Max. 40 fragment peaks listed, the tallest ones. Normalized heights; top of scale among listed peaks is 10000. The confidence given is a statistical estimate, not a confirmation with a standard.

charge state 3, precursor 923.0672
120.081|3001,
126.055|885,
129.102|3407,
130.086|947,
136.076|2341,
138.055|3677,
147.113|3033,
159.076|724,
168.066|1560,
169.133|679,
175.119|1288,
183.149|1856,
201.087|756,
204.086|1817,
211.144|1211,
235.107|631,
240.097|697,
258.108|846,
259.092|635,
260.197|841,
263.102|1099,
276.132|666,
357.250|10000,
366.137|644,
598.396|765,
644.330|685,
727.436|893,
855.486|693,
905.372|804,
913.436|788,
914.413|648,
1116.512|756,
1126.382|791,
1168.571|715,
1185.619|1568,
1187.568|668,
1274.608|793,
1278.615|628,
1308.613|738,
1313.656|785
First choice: FDMSEEEEEAEQQDNTQEAGIPLK
Est. probability: 90%
Runners-up: none in contention
Modifications: none; Molecular formula: C114H175N29O49S; Precursor mass error: -0.6 ppm; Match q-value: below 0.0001; Protein: Angiotensinogen (agt, A0A8C4E112); Location: 411-434
Ions assigned:
| m/z | ion |
|---|---|
| 120.081 | immonium F |
| 129.102 | y(1)-H2O |
| 130.086 | y(1)-NH3 |
| 147.113 | y(1) |
| 183.149 | internal IP-CO |
| 201.087 | internal EA |
| 211.144 | internal IP |
| 235.107 | a(2) |
| 240.097 | internal EQ-H2O |
| 258.108 | internal EQ |
| 259.092 | internal EE |
| 260.197 | y(2) |
| 263.102 | b(2) |
| 357.250 | y(3) |
| 598.396 | y(6) |
| 727.436 | y(7) |
| 855.486 | y(8) |
| 1126.382 | b(9) |
| 1168.571 | y(11)-NH3 |
| 1185.619 | y(11) |
| 1313.656 | y(12) |

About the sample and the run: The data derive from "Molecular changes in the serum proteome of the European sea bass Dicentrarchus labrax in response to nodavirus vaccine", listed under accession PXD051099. The sample material stems from Dicentrarchus labrax. Experimental condition: material: blood serum. Protease for the digest: trypsin. The mass spectrometer used for acquisition was Orbitrap Exploris 480.